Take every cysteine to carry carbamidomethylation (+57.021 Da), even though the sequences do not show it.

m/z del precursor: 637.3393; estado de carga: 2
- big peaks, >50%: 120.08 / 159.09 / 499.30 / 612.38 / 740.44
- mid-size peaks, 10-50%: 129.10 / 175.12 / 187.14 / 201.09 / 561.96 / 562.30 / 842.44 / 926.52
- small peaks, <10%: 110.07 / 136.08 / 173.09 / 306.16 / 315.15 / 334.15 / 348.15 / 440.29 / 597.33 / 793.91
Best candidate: EAFWQLPQVR
Probability correct: 99%
Modifications: none; Theoretical neutral mass: 1272.6615 Da; Error: +2.0 ppm; Explained intensity: 76%; Backbone bonds with an ion: 6 of 9; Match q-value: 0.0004; Species: Pseudomonas putida; Order taken from the database: E1-A2, P7-V9
Explained peaks:
  499.30 y4
  120.08 immonium F
  740.44 y6
  612.38 y5
  159.09 immonium W
  201.09 b2
  926.52 y7
  175.12 y1
  315.15 internal-WQ
  348.15 b3
  173.09 a2
  334.15 internal-FW
  306.16 internal-FW-CO

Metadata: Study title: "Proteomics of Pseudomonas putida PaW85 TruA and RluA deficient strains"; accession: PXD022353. Biological source: Pseudomonas putida KT2440. Experimental condition: strain: PaW85 (KT2440 isogenic); material: whole cells; genotype: wild type; medium: M9 glucose + casamino acids; time: mid-log phase. The proteins had been digested by trypsin. Analysis was carried out on LTQ Orbitrap XL.